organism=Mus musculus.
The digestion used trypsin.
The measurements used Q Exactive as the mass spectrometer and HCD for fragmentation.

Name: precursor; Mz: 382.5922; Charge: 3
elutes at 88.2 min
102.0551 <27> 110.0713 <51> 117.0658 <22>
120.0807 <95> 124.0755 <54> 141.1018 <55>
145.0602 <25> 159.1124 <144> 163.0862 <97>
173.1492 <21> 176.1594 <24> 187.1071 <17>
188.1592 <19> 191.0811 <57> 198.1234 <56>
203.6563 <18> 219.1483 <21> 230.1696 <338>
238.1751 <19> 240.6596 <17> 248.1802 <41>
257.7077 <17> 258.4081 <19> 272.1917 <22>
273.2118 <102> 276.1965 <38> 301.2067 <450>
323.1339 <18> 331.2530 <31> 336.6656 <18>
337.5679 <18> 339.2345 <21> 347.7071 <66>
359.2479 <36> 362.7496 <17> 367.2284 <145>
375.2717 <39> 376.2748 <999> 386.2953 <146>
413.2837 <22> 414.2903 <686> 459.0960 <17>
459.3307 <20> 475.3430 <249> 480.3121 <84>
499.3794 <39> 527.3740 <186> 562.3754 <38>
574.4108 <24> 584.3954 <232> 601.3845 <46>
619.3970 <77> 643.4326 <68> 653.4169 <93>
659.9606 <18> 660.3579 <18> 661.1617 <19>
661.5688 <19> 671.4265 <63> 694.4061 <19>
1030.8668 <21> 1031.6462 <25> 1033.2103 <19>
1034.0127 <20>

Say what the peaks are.
m/z 376.2748: y1
m/z 475.3430: y2
m/z 238.1751: y2++
m/z 562.3754: y3
m/z 619.3970: y4
m/z 301.2067: b1
m/z 414.2903: b2
m/z 527.3740: b3
m/z 584.3954: b4
m/z 671.4265: b5
m/z 359.2479: y1-NH3
m/z 601.3845: y4-H2O
m/z 653.4169: b5-H2O
m/z 273.2118: a1
m/z 386.2953: a2
m/z 499.3794: a3
m/z 643.4326: a5
m/z 117.0658: internal GS-CO
m/z 145.0602: internal GS
m/z 159.1124: internal SV-CO
m/z 187.1071: internal SV
m/z 230.1696: tag ion

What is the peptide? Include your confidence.
(+229.16)-ALLGSVK(+229.16) (confidence 99%)

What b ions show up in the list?
b1, b2, b3, b4 and b5.